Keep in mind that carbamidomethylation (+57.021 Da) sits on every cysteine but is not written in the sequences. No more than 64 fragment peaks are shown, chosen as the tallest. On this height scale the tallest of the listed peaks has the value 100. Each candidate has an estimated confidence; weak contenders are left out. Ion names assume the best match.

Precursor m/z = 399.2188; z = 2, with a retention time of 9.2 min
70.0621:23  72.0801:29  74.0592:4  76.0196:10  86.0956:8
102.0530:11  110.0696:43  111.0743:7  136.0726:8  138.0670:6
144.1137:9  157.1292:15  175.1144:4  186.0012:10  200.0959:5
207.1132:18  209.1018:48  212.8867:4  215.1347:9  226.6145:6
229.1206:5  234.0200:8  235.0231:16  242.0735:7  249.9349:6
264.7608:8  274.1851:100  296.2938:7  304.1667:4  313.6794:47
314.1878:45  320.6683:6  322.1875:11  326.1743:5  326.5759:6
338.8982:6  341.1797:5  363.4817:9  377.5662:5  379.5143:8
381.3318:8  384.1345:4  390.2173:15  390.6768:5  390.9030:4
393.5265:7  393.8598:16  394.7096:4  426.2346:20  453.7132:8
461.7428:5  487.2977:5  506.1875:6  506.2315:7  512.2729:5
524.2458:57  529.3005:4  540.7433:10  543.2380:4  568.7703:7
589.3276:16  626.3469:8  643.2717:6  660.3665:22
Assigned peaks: 72.0801 [Imm-V]; 86.0956 [Imm-L/I]; 110.0696 [Imm-H]; 111.0743 [Imm-H isotope]; 209.1018 [b(2)]; 274.1851 [y(2)]; 322.1875 [b(3)]; 390.2173 [p-H2O++]; 506.2315 [b(5)-H2O]; 524.2458 [b(5)]; 589.3276 [y(5)]; 660.3665 [y(6)]
Call: HALSDVR
Chance of being right: 0.95
Alternative assignments: none close
Modified residues: none
Calculated mass: 796.4192 Da
Precursor error: +4.9 ppm
Explained intensity: 43%
Source protein: FAS-associated factor 2-B (L484_010569, W9SB84)
Measured neutral mass: 796.423 Da
Order taken from the database: S4-D5, V6-R7

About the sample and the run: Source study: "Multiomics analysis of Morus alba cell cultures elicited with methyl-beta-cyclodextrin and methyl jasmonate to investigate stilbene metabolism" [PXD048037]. Origin (species): Morus alba. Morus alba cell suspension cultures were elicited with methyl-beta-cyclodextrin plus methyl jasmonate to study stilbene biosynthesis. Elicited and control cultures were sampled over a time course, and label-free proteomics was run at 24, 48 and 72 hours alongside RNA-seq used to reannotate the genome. Sample conditions: material: suspension culture cells; extract: total protein, phenol extraction, tryptic digest. Protein digestion was performed with trypsin. Instrument: 6550 iFunnel Q-TOF LC/MS (fragmentation by CID).